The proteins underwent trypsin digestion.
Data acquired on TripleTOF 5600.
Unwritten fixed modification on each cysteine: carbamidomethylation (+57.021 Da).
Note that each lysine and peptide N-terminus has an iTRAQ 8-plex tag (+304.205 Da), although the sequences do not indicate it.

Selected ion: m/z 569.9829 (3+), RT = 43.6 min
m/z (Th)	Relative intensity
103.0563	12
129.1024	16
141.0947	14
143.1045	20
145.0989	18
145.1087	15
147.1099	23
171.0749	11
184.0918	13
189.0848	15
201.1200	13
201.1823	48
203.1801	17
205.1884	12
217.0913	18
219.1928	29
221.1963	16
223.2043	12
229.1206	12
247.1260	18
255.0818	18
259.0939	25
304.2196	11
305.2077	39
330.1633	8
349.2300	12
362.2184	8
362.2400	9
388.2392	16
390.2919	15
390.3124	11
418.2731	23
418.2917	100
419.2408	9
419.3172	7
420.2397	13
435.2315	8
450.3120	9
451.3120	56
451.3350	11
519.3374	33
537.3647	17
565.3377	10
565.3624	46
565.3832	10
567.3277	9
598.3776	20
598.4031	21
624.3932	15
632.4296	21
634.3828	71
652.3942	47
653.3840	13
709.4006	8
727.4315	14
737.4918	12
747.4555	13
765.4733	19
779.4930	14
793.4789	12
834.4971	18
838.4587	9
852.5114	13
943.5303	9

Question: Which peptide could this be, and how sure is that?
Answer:
1) LFSLSEEFK [0.99]

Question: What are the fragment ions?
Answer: 451.3120 y1, 598.3776 y2, 727.4315 y3, 418.2917 b1, 565.3624 b2, 652.3942 b3, 765.4733 b4, 852.5114 b5, 709.4006 y3-H2O, 838.4587 y4-H2O, 634.3828 b3-H2O, 747.4555 b4-H2O, 834.4971 b5-H2O, 390.2919 a1, 537.3647 a2, 624.3932 a3, 330.1633 internal LSE, 305.2077 intact tag

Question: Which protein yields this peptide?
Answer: RNA helicase (Ahy_A02g005841, A0A445E8L3), residues 1051 to 1059 (other genes whose proteins hold it: 3).

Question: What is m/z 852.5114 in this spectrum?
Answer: m/z 852.5114 is assigned as b5, that is, the first 5 residues (LFSLS), charge 1+.

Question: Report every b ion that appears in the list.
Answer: b1, b2, b3, b4 and b5.